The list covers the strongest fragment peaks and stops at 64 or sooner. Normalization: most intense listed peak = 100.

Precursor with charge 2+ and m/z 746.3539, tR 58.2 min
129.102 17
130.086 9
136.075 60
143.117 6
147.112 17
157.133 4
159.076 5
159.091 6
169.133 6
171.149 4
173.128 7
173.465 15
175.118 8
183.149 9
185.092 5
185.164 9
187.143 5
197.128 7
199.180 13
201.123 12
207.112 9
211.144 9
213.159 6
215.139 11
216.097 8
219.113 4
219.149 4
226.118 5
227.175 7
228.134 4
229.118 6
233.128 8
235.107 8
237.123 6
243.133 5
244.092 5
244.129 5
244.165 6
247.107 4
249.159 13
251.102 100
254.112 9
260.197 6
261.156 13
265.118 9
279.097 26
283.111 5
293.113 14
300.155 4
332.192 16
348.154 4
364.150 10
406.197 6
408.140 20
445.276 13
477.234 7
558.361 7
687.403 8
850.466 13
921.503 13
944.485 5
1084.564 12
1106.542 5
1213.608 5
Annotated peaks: a2 at 251.102 | Y immonium at 136.075 | b2 at 279.097 | b3 at 408.140 | y1-H2O at 129.102 | y1 at 147.112 | y3 at 332.192 | internal-YE at 293.113 | y8 at 921.503 | y2 at 261.156 | internal-II-CO at 199.180 | y4 at 445.276 | y7 at 850.466 | y9 at 1084.564 | internal-EI-CO at 215.139 | internal-EYA at 364.150 | internal-YA-CO at 207.112 | internal-YE-CO at 265.118 | y1-NH3 at 130.086 | y6 at 687.403 | internal-YA at 235.107 | y5 at 558.361 | internal-AYEI at 477.234 | internal-II at 227.175 | internal-YEI at 406.197 | internal-EI at 243.133 | y2-NH3 at 244.129 | y10 at 1213.608
Leading candidate: DYEYAYEIIANK 99%
Molecular formula: C69H98N14O23 | Explained intensity: 66% | Backbone bonds with an ion: 10 of 11 | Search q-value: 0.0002 | Measured neutral mass: 1490.693 Da | Order not shown by the fragments: D1-Y2

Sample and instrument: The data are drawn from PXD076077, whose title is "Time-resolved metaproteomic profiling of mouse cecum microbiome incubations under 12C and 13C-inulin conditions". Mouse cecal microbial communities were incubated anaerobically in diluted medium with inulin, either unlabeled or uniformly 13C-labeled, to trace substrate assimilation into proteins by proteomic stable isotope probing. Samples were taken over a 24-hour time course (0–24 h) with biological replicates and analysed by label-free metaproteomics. Digestion was done with trypsin. The mass spectrometer used was Orbitrap Fusion, with HCD as the fragmentation method.